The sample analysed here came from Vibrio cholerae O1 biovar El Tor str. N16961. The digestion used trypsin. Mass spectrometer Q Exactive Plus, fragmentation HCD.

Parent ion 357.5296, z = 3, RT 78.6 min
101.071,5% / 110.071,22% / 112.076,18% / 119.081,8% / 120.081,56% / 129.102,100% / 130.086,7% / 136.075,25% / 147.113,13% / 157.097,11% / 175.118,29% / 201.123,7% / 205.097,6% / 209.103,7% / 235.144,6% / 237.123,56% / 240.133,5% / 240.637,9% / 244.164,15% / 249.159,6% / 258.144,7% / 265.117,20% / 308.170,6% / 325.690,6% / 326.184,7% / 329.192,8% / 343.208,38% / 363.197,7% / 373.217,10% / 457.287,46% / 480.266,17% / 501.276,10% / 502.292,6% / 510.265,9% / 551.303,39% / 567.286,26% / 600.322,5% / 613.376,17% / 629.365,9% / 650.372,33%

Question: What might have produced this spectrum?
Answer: GVTYVAHPAR (99%)

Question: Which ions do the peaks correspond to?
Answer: 110.071 is imm. H, 129.102 is a2, 136.075 is imm. Y, 157.097 is b2, 175.118 is y1, 201.123 is internal VT, 209.103 is internal AH, 237.123 is internal TY-28, 240.133 is b3-18, 240.637 is y4(2+), 258.144 is b3, 265.117 is internal TY, 308.170 is internal VAH, 325.690 is y6(2+), 326.184 is y3-17, 343.208 is y3, 480.266 is y4, 551.303 is y5, 650.372 is y6

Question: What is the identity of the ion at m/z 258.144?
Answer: m/z: 258.144 | Ion: b3 | Description: the first 3 residues (GVT), charge 1+

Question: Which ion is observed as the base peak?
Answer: The annotation at m/z 129.102 is a2, which stands for the first 2 residues (GV), charge 1+, minus CO.

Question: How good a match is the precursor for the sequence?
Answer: A theoretical m/z of 357.5296 puts the error at +0.1 ppm.

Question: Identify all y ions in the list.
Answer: y1, y3, y4, y5 and y6.